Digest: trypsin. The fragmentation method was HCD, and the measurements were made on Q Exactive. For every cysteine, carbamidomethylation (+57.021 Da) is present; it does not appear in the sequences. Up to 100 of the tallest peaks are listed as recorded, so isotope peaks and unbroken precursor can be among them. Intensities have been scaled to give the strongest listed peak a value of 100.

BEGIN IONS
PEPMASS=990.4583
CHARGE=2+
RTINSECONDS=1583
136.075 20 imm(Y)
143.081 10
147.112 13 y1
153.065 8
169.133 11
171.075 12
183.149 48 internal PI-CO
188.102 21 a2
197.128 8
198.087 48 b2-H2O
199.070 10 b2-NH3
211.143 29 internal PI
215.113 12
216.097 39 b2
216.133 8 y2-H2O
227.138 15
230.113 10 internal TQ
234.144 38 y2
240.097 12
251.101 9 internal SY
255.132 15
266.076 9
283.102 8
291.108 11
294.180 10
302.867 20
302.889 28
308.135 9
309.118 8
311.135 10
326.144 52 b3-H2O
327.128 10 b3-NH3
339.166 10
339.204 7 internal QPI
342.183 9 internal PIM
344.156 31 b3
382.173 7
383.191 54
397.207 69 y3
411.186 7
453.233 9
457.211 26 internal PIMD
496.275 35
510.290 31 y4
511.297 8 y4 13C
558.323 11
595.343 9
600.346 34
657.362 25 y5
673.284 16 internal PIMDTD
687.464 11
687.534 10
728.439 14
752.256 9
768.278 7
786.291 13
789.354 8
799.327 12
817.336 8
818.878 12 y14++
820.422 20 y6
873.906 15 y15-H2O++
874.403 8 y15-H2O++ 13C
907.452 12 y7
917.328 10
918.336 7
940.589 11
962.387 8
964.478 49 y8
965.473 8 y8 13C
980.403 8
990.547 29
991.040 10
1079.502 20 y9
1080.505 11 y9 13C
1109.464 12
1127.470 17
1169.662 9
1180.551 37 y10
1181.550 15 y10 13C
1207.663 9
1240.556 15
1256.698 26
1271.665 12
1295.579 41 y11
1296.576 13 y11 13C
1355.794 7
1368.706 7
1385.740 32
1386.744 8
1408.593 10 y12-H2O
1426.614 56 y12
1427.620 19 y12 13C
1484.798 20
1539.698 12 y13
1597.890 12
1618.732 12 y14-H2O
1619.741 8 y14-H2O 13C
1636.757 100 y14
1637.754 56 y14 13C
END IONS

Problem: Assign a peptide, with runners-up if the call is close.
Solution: NTQPIMDTDGSYFIYSK
Certainty: secure

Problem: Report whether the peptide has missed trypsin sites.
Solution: No missed sites.

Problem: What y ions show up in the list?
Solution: y1, y2, y3, y4, y5, y6, y7, y8, y9, y10, y11, y12, y13 and y14.

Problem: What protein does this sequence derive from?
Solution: Igh protein (Igh, Q99LC4), residues 409 to 425.

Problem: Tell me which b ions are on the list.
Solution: b2 and b3.